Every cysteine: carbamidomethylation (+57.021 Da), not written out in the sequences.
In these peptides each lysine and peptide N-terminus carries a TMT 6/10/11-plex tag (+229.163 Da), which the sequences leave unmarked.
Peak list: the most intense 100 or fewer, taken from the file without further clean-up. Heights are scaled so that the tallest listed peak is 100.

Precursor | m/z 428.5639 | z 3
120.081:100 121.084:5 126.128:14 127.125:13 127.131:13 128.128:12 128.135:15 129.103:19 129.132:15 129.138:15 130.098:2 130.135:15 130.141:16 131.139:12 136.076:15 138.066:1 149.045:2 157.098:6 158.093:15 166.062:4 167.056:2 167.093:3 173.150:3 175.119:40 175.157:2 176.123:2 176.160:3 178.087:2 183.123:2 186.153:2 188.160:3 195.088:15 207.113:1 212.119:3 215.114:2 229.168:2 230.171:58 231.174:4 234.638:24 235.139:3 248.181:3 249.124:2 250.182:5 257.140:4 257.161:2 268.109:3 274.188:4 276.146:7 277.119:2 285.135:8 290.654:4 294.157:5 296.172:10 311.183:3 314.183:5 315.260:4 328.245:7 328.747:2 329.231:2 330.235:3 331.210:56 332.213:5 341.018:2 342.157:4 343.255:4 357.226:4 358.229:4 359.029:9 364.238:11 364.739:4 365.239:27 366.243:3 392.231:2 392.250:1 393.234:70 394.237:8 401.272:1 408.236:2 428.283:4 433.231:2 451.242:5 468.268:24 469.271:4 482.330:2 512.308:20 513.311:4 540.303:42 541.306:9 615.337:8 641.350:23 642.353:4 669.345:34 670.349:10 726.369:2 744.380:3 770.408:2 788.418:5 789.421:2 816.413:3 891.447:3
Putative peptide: YFEFHGVR (99%)
Molecular formula: C59[13C]4H87N14[15N]O14 | Theoretical neutral mass: 1282.6661 Da | Explained intensity: 86% | Backbone bonds with an ion: 7 of 7 | Species: Mus musculus | Precursor neutral mass: 1282.670 Da | Order not shown by the fragments: none
Fragment annotation: 120.081 [Imm-F]; 121.084 [Imm-F isotope]; 126.128 [tag reporter]; 127.125 [tag reporter]; 127.131 [tag reporter]; 128.128 [tag reporter]; 128.135 [tag reporter]; 129.103 [internal GV-CO]; 129.132 [tag reporter]; 129.138 [tag reporter]; 130.135 [tag reporter]; 130.141 [tag reporter]; 131.139 [tag reporter]; 136.076 [Imm-Y]; 157.098 [internal GV]; 158.093 [y1-NH3]; 167.093 [internal HG-CO]; 175.119 [y1]; 176.123 [y1 isotope]; 195.088 [internal HG]; 230.171 [cleaved tag]; 231.174 [cleaved tag isotope]; 234.638 [y4 2+]; 235.139 [y4 2+ isotope]; 249.124 [internal FE-CO]; 257.140 [internal FH-CO]; 257.161 [y2-NH3]; 274.188 [y2]; 277.119 [internal FE]; 285.135 [internal FH]; 294.157 [internal HGV]; 314.183 [y3-NH3]; 331.210 [y3]; 332.213 [y3 isotope]; 342.157 [internal FHG]; 365.239 [a1]; 366.243 [a1 isotope]; 393.234 [b1]; 394.237 [b1 isotope]; 451.242 [y4-NH3]; 468.268 [y4]; 469.271 [y4 isotope]; 512.308 [a2]; 513.311 [a2 isotope]; 540.303 [b2]; 541.306 [b2 isotope]; 615.337 [y5]; 641.350 [a3]; 642.353 [a3 isotope]; 669.345 [b3]; 670.349 [b3 isotope]; 726.369 [y6-H2O]; 744.380 [y6]; 788.418 [a4]; 789.421 [a4 isotope]; 816.413 [b4]; 891.447 [y7]

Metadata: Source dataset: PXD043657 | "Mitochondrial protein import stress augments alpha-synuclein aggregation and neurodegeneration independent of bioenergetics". The specimen is from Mus musculus. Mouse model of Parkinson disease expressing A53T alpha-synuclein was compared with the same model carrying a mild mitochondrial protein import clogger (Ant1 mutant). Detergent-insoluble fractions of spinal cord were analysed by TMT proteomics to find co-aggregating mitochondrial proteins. The sample: material: spinal cord, Triton X-100 insoluble fraction; extract: 0.5% Triton X-100 insoluble fraction. Digested with trypsin. Which instrument? Orbitrap Fusion Lumos.